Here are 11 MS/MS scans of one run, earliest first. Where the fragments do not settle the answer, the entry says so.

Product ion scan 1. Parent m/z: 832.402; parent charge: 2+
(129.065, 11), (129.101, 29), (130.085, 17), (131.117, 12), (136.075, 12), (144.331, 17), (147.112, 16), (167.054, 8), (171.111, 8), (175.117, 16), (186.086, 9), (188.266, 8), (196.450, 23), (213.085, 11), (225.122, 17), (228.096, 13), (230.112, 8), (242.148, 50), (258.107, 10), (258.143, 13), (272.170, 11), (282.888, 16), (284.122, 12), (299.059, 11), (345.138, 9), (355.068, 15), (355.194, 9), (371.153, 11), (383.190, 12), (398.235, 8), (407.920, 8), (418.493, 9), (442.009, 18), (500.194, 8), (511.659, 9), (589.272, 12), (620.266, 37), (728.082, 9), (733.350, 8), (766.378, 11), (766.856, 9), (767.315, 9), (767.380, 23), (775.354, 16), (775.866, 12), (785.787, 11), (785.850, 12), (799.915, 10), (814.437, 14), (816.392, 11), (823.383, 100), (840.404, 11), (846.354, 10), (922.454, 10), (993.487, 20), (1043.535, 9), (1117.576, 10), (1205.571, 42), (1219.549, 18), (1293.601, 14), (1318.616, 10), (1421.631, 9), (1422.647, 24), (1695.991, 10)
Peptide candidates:
1) LQESPDAVPHGEMPR with an M+1 precursor: near certain, 99%
Precursor neutral mass: 1662.789 Da (M+1 peak)
Order taken from the database: E3-S4, P5-D6, P9-H10, G11-M13
Ion assignments: y1 = 175.117 | b2-NH3 = 225.122 | b2 = 242.148 | y2 = 272.170 | internal PDA = 284.122 | internal QES = 345.138 | internal SPDA = 371.153 | internal PDAV = 383.190 | y5 = 589.272 | y14^2 = 775.354 | y7 = 823.383 | b8 = 840.404 | y8 = 922.454 | y9 = 993.487 | y11 = 1205.571 | y13 = 1421.631

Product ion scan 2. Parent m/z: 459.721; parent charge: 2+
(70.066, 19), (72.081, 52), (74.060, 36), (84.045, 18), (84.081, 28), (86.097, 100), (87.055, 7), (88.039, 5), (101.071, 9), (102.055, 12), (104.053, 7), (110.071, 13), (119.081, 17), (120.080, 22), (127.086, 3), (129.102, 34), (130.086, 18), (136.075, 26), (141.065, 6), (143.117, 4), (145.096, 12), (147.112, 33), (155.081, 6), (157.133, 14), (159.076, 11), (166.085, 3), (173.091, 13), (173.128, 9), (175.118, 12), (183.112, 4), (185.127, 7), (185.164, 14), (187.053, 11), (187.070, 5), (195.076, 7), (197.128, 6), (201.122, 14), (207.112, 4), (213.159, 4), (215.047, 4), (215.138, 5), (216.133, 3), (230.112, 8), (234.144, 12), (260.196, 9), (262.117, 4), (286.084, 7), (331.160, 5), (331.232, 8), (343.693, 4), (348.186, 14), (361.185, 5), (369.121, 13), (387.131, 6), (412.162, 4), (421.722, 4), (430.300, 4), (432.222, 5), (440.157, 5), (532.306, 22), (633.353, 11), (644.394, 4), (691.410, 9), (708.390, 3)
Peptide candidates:
1) C(+39.99)AATALNSK: likely, 75%
2) other: long shot, 25%
Precursor neutral mass: 917.427 Da
Ion assignments: Imm-T = 74.060 | Imm-K-NH3 = 84.081 | Imm-L/I = 86.097 | Imm-N = 87.055 | y1-H2O = 129.102 | y1-NH3 = 130.086 | y1 = 147.112 | a2 = 187.053 | b2 = 215.047 | y2-H2O = 216.133 | y2 = 234.144 | b3 = 286.084 | y3-NH3 = 331.160 | y7-H2O^2 = 343.693 | y3 = 348.186 | b4-H2O = 369.121 | b4 = 387.131 | b5-H2O = 440.157 | y5 = 532.306 | y6 = 633.353

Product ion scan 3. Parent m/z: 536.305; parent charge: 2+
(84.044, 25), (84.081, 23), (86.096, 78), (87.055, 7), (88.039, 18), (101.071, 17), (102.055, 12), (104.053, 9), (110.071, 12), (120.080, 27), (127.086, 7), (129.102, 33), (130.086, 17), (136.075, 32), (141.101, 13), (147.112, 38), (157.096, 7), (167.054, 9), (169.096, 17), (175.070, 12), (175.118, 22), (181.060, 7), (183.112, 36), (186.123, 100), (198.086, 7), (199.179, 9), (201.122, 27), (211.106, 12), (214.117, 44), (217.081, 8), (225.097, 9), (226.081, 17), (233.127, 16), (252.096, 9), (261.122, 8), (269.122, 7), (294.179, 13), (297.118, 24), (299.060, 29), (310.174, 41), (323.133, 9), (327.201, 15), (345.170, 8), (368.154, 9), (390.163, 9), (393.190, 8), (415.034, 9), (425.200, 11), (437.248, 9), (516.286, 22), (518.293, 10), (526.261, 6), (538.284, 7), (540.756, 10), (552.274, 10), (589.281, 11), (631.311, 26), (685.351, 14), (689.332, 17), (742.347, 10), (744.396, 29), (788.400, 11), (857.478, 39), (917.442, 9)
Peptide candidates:
1) NVLIDNINR with an M+1 precursor: near certain, 99%
Precursor neutral mass: 1070.595 Da (M+1 peak)
Order taken from the database: N1-V2, N6-N8
Ion assignments: Imm-L/I = 86.096 | a1 = 87.055 | Imm-D = 88.039 | y1 = 175.118 | a2 = 186.123 | b2 = 214.117 | b3-NH3 = 310.174 | b3 = 327.201 | y4 = 516.286 | b5-NH3 = 538.284 | y5 = 631.311 | y6 = 744.396 | y7 = 857.478

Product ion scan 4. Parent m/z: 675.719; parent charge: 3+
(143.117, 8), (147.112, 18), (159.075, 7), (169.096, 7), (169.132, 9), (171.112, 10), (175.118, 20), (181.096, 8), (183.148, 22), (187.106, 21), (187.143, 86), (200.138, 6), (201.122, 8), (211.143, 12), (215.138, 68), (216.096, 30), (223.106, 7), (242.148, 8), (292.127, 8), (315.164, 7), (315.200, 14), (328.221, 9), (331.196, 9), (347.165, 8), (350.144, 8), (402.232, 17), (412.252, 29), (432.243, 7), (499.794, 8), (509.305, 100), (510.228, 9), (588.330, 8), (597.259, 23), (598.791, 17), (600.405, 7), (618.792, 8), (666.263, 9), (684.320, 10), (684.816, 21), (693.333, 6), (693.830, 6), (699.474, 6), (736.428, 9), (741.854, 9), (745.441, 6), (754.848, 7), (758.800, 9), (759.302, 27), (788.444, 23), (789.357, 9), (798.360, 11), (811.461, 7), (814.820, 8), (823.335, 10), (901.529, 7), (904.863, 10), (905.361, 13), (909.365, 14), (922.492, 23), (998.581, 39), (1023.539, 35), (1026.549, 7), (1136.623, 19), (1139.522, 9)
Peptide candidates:
1) SQVKPVTASQPILSSVGPTK with an M+1 precursor: very likely, 90%
Precursor neutral mass: 2024.135 Da (M+1 peak)
Order taken from the database: S1-Q2, K4-A8, S9-Q10, L13-S14, S15-V16, G17-T19
Ion assignments: y1 = 147.112 | b2 = 216.096 | y5-H2O^2 = 242.148 | b3 = 315.164 | y4 = 402.232 | y10^2 = 499.794 | y6 = 588.330 | y8 = 788.444 | b8 = 811.461 | y9 = 901.529 | y10 = 998.581 | b10 = 1026.549

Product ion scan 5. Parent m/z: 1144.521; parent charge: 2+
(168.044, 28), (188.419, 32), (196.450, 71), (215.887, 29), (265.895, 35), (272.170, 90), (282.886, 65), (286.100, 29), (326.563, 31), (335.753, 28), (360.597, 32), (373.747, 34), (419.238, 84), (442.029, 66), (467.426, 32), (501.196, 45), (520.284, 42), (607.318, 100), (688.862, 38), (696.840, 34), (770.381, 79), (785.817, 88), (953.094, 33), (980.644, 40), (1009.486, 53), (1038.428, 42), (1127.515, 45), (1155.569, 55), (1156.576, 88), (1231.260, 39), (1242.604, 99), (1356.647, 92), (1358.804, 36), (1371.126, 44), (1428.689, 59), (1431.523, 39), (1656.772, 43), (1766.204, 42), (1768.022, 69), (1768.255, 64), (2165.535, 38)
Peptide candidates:
1) EASTENNNANSGSQIYSTFPR with an M+1 precursor: likely, 75%
2) EASTENN(+0.98)NANSGSQIYSTFPR: long shot, 10%
3) other: long shot, 15%
A deamidated peptide is hard to tell from a heavier isotope of the unmodified one.
Precursor neutral mass: 2287.027 Da (M+1 peak)
Ion assignments under the best match: y2 = 272.170 | y3 = 419.238 | y4 = 520.284 | y5 = 607.318 | y6 = 770.381 | y10 = 1155.569 | y10 iso1 = 1156.576 | y11 = 1242.604 | y12 = 1356.647

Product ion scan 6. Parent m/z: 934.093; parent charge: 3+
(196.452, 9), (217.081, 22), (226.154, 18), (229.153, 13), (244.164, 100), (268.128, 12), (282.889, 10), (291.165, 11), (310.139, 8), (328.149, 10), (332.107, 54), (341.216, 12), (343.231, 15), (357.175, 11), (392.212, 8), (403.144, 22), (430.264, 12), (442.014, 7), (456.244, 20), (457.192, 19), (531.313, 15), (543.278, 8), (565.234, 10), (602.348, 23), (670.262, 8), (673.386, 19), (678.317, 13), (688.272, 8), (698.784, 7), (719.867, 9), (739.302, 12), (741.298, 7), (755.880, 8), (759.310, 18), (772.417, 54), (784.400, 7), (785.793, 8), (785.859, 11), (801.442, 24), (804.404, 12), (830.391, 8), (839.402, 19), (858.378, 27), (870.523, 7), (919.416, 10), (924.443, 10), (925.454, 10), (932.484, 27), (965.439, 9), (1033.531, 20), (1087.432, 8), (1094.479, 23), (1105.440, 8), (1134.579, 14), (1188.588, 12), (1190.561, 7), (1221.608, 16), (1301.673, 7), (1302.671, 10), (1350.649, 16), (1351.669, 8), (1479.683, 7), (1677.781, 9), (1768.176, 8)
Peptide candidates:
1) SEDAPSTAVSC(+57.02)P(+15.99)TEESTTMQAATSVPK with an M+2 precursor: very likely, 90%
Precursor neutral mass: 2799.257 Da (M+2 peak)
Order taken from the database: S1-E2, P5-T7, S10-C11, P12-T13, P26-K27
Ion assignments: b2 = 217.081 | y2-H2O = 226.154 | y2 = 244.164 | b3 = 332.107 | y3 = 343.231 | internal APST = 357.175 | b4 = 403.144 | y4 = 430.264 | internal PSTAV = 456.244 | y5 = 531.313 | internal PSTAVS = 543.278 | y6 = 602.348 | b7-H2O = 670.262 | y7 = 673.386 | b7 = 688.272 | b8-H2O = 741.298 | b8 = 759.310 | y8 = 801.442 | b9 = 858.378 | y9 = 932.484 | y10 = 1033.531 | b11-H2O = 1087.432 | b11 = 1105.440 | y11 = 1134.579 | y12 = 1221.608 | y13 = 1350.649 | y14 = 1479.683

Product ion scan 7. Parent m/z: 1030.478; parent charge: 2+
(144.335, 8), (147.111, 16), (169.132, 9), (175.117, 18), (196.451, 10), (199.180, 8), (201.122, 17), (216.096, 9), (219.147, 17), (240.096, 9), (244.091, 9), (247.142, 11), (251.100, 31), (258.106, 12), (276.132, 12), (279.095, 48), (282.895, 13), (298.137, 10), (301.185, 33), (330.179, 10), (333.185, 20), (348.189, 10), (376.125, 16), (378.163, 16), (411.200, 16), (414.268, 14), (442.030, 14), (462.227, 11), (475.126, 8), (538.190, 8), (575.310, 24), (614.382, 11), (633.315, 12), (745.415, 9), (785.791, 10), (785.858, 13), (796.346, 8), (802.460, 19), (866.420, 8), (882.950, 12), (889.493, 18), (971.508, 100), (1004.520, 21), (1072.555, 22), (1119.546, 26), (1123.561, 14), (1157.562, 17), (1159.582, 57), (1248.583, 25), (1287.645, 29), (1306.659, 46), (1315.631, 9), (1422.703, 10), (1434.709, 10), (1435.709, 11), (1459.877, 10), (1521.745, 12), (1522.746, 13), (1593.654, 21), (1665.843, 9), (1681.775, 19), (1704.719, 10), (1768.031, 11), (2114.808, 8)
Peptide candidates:
1) DYVC(+57.02)SQFSTPEAVLEGTR with an M+1 precursor: near certain, 99%
Precursor neutral mass: 2058.941 Da (M+1 peak)
Order taken from the database: D1-Y2, P10-E11, A12-V13, G16-T17
Ion assignments: y1 = 175.117 | internal SQ = 216.096 | a2 = 251.100 | internal QF = 276.132 | b2 = 279.095 | internal PEA = 298.137 | y3 = 333.185 | internal C(+57.02)SQ = 376.125 | b3 = 378.163 | y4 = 462.227 | b4 = 538.190 | y5 = 575.310 | y7 = 745.415 | y9 = 971.508 | y10 = 1072.555 | y11 = 1159.582 | y12 = 1306.659 | y13 = 1434.709 | y13 iso1 = 1435.709 | y14 = 1521.745 | y14 iso1 = 1522.746 | y15 = 1681.775

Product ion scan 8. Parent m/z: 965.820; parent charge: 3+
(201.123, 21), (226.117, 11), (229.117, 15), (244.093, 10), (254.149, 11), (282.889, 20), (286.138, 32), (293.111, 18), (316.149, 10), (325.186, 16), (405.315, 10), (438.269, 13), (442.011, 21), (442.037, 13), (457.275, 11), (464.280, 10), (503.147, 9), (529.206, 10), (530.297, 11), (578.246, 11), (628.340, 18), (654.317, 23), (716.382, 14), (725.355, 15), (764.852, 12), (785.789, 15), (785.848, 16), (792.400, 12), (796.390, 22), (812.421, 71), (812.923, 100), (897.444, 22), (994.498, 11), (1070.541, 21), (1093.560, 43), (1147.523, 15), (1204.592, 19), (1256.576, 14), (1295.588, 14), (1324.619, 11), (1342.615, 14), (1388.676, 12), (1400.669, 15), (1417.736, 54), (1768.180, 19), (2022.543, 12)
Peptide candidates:
1) DGIYEAGPITLSQMPVQPVTAAGPDHTK with an M+2 precursor: very likely, 90%
Precursor neutral mass: 2894.438 Da (M+2 peak)
Order taken from the database: D1-I3, Y4-E5, A6-M14, P15-Q17, P18-V19, G23-K28
Ion assignments: internal AGP = 226.117 | b3 = 286.138 | internal PVQ = 325.186 | b5 = 578.246 | y6 = 654.317 | y7 = 725.355 | y8 = 796.390 | y9 = 897.444 | y11 = 1093.560 | y12-NH3 = 1204.592 | y14 = 1417.736

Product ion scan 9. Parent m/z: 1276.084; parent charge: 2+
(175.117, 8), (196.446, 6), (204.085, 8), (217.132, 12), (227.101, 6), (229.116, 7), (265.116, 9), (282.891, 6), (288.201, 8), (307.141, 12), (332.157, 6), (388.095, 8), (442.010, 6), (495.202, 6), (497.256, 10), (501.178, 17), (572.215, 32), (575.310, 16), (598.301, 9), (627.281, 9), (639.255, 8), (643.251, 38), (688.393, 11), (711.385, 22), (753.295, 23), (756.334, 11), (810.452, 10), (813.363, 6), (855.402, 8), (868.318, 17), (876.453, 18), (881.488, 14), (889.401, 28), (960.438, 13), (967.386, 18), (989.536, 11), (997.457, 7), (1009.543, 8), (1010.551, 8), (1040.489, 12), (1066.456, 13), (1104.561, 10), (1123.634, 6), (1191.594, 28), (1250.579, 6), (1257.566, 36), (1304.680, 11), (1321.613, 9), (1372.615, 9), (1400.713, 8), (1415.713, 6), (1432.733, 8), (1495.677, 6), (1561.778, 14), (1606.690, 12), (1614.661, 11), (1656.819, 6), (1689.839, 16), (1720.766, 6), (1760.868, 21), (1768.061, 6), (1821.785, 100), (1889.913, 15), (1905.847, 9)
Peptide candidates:
1) SWQGSVWIFSDPAEAPNEELC(+57.02)K with an M+1 precursor: very likely, 90%
Precursor neutral mass: 2550.153 Da (M+1 peak)
Order taken from the database: S1-V6, W7-I8, F9-D11, P12-E14, P16-L20, C21-K22
Ion assignments: y2 = 307.141 | b6-H2O = 627.281 | b7-H2O = 813.363 | y7 = 889.401 | y8 = 960.438 | y11 = 1257.566 | y14 = 1606.690 | y16 = 1905.847

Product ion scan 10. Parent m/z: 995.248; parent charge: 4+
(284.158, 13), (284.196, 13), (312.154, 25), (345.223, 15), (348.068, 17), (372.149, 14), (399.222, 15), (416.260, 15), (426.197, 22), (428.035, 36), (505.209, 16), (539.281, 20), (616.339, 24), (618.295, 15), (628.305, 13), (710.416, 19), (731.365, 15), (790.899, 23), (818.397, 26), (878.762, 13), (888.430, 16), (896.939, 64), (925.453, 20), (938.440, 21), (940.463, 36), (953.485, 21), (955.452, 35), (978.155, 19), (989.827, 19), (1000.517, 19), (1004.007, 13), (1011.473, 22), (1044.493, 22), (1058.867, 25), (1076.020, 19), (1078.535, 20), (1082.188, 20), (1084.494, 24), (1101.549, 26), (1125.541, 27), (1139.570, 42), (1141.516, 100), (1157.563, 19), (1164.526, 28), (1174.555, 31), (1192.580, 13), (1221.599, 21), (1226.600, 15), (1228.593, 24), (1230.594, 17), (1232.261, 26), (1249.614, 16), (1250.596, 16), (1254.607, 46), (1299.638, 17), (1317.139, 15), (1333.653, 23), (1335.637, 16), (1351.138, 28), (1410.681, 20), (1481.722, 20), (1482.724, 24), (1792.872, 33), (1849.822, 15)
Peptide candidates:
1) GILDYNQEILGQHINDFTLPDVNLIGEHSDAAELGR with an M+1 precursor: likely, 70%
2) GILDYN(+0.98)QEILGQHINDFTLPDVNLIGEHSDAAELGR: long shot, 10%
3) GILDYNQEILGQHIN(+0.98)DFTLPDVNLIGEHSDAAELGR: long shot, 5%
4) other: long shot, 15%
A deamidated peptide is hard to tell from a heavier isotope of the unmodified one.
Precursor neutral mass: 3976.963 Da (M+1 peak)
Ion assignments under the best match: b3 = 284.196 | internal PDV = 312.154 | y3 = 345.223 | internal NQE = 372.149 | b4 = 399.222 | internal PDVN = 426.197 | internal PDVNL = 539.281 | y6 = 616.339 | y7 = 731.365 | y15^2 = 790.899 | y8 = 818.397 | y17-NH3^2 = 888.430 | y17^2 = 896.939 | y18^2 = 953.485 | y9 = 955.452 | y19^2 = 1004.007 | y10 = 1084.494 | y11 = 1141.516 | y12 = 1254.607 | y24^2 = 1317.139 | b13 = 1481.722 | b13 iso1 = 1482.724 | y17 = 1792.872

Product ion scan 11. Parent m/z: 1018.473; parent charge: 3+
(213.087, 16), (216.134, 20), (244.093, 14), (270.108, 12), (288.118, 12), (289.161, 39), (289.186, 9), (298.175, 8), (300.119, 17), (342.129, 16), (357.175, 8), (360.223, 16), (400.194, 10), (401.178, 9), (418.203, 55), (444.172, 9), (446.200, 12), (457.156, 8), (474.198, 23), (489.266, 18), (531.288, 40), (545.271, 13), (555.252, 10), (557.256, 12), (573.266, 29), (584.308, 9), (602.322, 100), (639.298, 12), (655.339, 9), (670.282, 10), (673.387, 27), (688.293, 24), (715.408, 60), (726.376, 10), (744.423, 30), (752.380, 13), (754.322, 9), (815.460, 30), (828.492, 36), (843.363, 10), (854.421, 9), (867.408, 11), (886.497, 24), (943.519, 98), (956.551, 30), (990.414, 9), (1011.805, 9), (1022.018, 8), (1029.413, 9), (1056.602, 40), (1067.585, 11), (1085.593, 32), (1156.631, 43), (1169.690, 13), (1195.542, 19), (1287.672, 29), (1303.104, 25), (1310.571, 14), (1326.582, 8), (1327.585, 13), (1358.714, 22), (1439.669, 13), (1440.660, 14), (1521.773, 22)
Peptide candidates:
1) STC(+57.02)KPNM(+15.99)SDLGQSLC(+57.02)AMAEQLIALENR: very likely, 85%
2) STC(+57.02)KP(+15.99)NMSDLGQSLC(+57.02)AMAEQLIALENR: long shot, 5%
Positional isomers that this scan does not fully resolve.
Precursor neutral mass: 3052.397 Da
Order taken from the database: S1-C15, N26-R27
Ion assignments under the best match: y2 = 289.161 | internal LEN = 357.175 | y3-H2O = 400.194 | y3-NH3 = 401.178 | y3 = 418.203 | y4 = 531.288 | y5-H2O = 584.308 | y5 = 602.322 | y6 = 715.408 | y7 = 828.492 | y8 = 956.551 | y9-H2O = 1067.585 | y9 = 1085.593 | y10 = 1156.631 | y11 = 1287.672 | y12 = 1358.714

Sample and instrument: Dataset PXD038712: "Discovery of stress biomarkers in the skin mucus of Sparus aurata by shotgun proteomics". The sample originates from Sparus aurata. Sample details: material: skin mucus; treatment: repeated net-handling. The protein sample was treated with trypsin for digestion. Mass spectrometer: Q Exactive.